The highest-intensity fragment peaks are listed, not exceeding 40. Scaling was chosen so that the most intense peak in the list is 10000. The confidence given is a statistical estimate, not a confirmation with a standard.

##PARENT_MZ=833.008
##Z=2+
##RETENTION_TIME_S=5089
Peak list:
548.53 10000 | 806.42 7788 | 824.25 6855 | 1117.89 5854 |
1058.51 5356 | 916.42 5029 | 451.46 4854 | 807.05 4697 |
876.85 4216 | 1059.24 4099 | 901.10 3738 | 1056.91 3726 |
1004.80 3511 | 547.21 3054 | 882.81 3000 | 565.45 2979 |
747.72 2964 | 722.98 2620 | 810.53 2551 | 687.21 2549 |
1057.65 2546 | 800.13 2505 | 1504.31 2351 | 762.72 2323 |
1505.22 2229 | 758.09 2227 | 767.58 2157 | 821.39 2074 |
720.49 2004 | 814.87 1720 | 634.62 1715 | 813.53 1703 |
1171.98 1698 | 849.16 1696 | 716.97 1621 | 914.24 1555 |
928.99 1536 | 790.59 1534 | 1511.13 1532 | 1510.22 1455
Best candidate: (tmtpro)-SGPDQRLRK(tmtpro)
Chance of being right: 75%
Other possibilities: (tmtpro)-GLAESLELPK(tmtpro) [20%]
Different peptides fit this precursor.
Matched peaks (top candidate): 451.46 = y1; 720.49 = y3; 824.25 = precursor-H2O^2; 876.85 = y4; 1004.80 = y5; 1058.51 = b7

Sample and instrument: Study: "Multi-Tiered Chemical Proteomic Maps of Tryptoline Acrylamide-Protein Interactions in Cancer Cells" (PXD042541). Sample organism: Homo sapiens. Conditions of this sample: strain: Ramos; material: cells. Proteolytic enzyme: trypsin. MS2 fragmentation method: CID. Fragments were measured at unit resolution, so match them within 0.5 m/z.